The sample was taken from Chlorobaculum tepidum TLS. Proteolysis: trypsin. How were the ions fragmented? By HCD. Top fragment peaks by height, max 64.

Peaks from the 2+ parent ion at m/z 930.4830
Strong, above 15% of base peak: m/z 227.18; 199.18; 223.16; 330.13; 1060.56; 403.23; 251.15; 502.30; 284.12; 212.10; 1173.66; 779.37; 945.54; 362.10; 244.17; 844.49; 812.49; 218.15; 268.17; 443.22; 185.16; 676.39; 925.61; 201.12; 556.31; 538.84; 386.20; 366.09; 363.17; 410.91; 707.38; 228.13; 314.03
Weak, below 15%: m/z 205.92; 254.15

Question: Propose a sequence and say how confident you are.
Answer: LLVDDMIDTAGTIVNAAK (prob. 0.90)

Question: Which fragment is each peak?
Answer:
a2+: 199.18
y2-NH3+: 201.12
y2+: 218.15
b2+: 227.18
int. VDD: 330.13
int. DDM: 362.10
y4-NH3+: 386.20
y4+: 403.23
int. LVDD: 443.22
y5+: 502.30
b5+: 556.31
y9+: 844.49
y10+: 945.54
y11+: 1060.56
y12+: 1173.66

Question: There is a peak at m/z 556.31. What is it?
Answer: Peak at m/z 556.31, assigned b5+: the first 5 residues (LLVDD), charge 1+.